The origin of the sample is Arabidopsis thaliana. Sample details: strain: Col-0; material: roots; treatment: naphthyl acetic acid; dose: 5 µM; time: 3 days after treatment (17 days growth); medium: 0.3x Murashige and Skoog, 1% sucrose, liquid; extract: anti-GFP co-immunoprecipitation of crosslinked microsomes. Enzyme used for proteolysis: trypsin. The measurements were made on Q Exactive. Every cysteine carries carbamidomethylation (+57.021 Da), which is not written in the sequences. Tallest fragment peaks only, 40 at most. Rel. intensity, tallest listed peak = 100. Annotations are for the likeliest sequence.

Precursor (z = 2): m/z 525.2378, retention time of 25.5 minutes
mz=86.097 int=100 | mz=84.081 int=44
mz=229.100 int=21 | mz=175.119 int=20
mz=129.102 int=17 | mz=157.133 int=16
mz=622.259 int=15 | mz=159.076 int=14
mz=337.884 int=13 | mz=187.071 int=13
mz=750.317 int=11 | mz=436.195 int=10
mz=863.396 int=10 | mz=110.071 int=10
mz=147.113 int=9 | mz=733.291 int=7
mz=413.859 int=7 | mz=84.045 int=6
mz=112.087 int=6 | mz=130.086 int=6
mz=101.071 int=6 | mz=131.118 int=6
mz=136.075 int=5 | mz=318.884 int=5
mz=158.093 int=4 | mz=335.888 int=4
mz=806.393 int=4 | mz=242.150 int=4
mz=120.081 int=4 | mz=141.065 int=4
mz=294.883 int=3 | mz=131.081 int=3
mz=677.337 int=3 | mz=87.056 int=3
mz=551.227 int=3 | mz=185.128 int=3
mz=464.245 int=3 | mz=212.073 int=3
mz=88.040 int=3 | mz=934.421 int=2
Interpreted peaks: immonium Q-NH3 = 84.05, immonium L/I = 86.10, a1 = 88.04, immonium Q = 101.07, immonium R-NH3 = 112.09, int AL-CO = 157.13, y1-NH3 = 158.09, a2 = 159.08, y1 = 175.12, int AL = 185.13, b2 = 187.07, int LQ = 242.15, y3 = 436.20, y4 = 551.23, y5 = 622.26, y6-NH3 = 733.29, y6 = 750.32, y7 = 863.40
Possible sequences:
#1 DALQADCTR (0.99)
PTMs: only the fixed ones
Formula: C40H68N14O17S
Monoisotopic mass: 1048.4608 Da
Precursor mass error: +0.3 ppm
Backbone bonds with an ion: 6 of 8
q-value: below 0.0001
Neutral mass: 1048.461 Da
Stretches of unproven order: D1-A2, C7-T8